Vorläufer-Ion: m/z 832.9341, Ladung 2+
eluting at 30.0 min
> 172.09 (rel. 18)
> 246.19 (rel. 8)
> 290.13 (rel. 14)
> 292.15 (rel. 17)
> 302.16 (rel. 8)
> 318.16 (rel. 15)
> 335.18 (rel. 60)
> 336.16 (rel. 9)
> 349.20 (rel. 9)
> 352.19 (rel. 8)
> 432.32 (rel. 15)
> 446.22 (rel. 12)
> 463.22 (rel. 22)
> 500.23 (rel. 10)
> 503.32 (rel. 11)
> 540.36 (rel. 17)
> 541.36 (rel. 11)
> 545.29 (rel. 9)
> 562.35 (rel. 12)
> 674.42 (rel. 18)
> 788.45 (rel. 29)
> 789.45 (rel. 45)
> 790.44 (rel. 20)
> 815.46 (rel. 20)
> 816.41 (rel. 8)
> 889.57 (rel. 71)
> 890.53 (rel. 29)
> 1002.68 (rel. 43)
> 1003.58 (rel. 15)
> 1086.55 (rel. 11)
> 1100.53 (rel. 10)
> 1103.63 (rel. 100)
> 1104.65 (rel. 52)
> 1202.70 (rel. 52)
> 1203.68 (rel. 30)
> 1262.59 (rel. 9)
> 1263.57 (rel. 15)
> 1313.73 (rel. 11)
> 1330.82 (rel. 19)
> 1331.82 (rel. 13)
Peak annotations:
246.19 → y2 +VK
432.32 → y4 +SV
503.32 → y5 +A
674.42 → y7 +GN
788.45 → y8 +N
889.57 → y9 +T
1002.68 → y10 +I
1103.63 → y11 +T
1202.70 → y12 +V
1330.82 → y13 +Q
172.09 → b2 +NG
335.18 → b3 +Y
463.22 → b4 +Q
562.35 → b5 +V
1086.55 → y11-NH3
1313.73 → y13-NH3
318.16 → b3-NH3
446.22 → b4-NH3
545.29 → b5-NH3
890.53 → y9 isotope
1003.58 → y10 isotope
1104.65 → y11 isotope
1203.68 → y12 isotope
1331.82 → y13 isotope
Top hit: NGYQVTITNGNASVVK, 0.99
Molecular formula: C71H117N21O25; Calculated monoisotopic mass: 1663.8529 Da; Error: +0.4 ppm; Matched intensity: 75%; Cleavages seen: 11 of 15; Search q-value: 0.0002

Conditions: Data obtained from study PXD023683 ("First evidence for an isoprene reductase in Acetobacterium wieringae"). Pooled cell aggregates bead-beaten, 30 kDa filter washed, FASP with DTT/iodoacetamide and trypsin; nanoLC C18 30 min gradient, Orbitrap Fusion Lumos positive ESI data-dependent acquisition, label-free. The sample: organism: enrichment culture (Acetobacterium wieringae and Comamonas sp.); material: cells; medium: H2/bicarbonate minimal medium; treatment: no isoprene; time: 10 days. Protease used: trypsin. Measured on Orbitrap Fusion Lumos (HCD). Expect fragment mass errors of up to 0.5 m/z.